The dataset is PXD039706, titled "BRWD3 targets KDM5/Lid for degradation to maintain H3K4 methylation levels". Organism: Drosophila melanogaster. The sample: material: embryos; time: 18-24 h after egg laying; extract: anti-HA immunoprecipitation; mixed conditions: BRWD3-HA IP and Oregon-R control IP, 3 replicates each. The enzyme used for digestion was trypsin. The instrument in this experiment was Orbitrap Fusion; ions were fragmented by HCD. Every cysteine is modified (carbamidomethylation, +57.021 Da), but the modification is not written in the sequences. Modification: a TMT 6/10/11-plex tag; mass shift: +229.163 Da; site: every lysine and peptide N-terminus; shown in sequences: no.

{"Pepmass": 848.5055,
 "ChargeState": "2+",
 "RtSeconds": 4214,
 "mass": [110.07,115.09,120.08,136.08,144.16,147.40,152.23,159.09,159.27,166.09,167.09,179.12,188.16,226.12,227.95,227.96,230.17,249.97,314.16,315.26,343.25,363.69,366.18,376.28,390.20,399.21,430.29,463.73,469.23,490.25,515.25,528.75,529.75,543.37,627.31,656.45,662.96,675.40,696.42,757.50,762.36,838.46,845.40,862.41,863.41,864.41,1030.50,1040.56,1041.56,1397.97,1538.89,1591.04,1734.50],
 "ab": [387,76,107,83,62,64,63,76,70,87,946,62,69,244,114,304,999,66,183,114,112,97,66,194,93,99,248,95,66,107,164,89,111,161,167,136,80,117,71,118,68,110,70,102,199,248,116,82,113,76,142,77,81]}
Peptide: ISILTTYNGQK
How sure: 0.99
Precursor error: -0.5 ppm; Share of listed intensity explained: 31%; Bonds covered: 8 of 10; Species: Drosophila melanogaster; Residues the ladder does not order: N8-Q10
Peaks accounted for: 376.28 -> y1 +K; 675.40 -> y4 +NGQ; 838.46 -> y5 +Y; 1040.56 -> y7 +TT; 343.25 -> b1 +I; 430.29 -> b2 +S; 543.37 -> b3 +I; 656.45 -> b4 +L; 757.50 -> b5 +T; 315.26 -> a1; 136.08 -> Imm-Y; 230.17 -> cleaved tag